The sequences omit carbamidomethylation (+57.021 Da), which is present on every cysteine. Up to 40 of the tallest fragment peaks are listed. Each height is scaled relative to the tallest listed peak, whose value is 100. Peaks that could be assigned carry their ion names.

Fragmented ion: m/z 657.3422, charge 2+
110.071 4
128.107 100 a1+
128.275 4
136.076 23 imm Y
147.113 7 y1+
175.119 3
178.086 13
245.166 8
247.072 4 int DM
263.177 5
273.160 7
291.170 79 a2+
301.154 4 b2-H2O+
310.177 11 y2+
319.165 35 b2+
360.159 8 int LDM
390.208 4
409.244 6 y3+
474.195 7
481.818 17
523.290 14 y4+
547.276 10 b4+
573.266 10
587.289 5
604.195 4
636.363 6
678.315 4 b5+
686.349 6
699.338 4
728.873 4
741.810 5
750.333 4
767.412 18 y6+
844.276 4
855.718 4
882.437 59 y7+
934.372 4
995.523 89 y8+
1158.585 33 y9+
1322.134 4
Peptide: (+42.01)-IYLDMLNVYK
Chance of being right: 0.99
Lower-ranked matches: none found
Mods: acetylation on the N-terminus
Mass error: -2.9 ppm
Matched intensity: 79%
Backbone bonds with an ion: 9 of 9
Protein: Exportin-1 (XPO1, O14980)
Residues: 713-722
Species: Homo sapiens
Neutral mass: 1312.670 Da

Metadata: Source species: Homo sapiens. Digestion was done with trypsin. Which fragmentation method? HCD.